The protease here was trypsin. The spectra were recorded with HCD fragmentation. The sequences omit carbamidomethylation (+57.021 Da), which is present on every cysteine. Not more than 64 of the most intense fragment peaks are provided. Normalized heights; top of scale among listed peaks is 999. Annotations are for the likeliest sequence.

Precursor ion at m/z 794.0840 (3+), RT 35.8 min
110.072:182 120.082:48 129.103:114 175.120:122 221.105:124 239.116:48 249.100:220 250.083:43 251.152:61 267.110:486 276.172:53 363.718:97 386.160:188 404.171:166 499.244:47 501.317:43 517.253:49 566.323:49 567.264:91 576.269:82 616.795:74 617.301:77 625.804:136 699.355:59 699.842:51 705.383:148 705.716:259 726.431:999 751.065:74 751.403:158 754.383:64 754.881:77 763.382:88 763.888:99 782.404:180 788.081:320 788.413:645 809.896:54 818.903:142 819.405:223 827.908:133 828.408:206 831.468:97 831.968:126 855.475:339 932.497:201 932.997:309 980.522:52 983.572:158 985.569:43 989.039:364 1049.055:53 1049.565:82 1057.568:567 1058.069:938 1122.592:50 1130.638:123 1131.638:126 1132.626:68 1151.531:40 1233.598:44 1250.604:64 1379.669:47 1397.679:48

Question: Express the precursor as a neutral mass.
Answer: 2379.230 Da, the result of (m/z minus 1.00728) times 3.

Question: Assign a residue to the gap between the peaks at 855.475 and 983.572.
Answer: The distance between the peaks is 128.097, which fits the residue mass of lysine (K), 128.095.

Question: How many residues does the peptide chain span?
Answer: 19 residues long.

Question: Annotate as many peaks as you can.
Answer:
mz,ion
175.120,y(1) +R
501.317,y(4) +QVV
726.431,y(6) +PQ
363.718,y(6)(2+)
855.475,y(7) +E
983.572,y(8) +K
1130.638,y(9) +F
831.468,y(13)(2+)
932.497,y(15)(2+) +SD
989.039,y(16)(2+) +L
1057.568,y(17)(2+) +H
705.383,y(17)(3+)
751.065,y(18)(3+) +H
267.110,b(2) +EH
404.171,b(3) +H
517.253,b(4) +L
1151.531,b(9)
576.269,b(9)(2+)
1250.604,b(10) +V
625.804,b(10)(2+)
1397.679,b(11) +F
763.382,b(12)(2+) +K
827.908,b(13)(2+) +E
980.522,y(16)-NH3(2+)
1049.055,y(17)-NH3(2+)
249.100,b(2)-H2O
386.160,b(3)-H2O
499.244,b(4)-H2O
567.264,b(9)-H2O(2+)
616.795,b(10)-H2O(2+)
1379.669,b(11)-H2O
754.383,b(12)-H2O(2+)
818.903,b(13)-H2O(2+)
239.116,a(2)
788.081,precursor-H2O(3+)
788.413,precursor-NH3(3+)
251.152,internal HL
276.172,internal FK
110.072,immonium H
120.082,immonium F
617.301,b(10)-H2O(2+) isotope
705.716,y(17)(3+) isotope
751.403,y(18)(3+) isotope
754.881,b(12)-H2O(2+) isotope
763.888,b(12)(2+) isotope
819.405,b(13)-H2O(2+) isotope
828.408,b(13)(2+) isotope
831.968,y(13)(2+) isotope
932.997,y(15)(2+) isotope
1049.565,y(17)-NH3(2+) isotope
1058.069,y(17)(2+) isotope
1131.638,y(9) isotope

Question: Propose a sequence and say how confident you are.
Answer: EHHLSDREFVFKEPQQVVR (99%)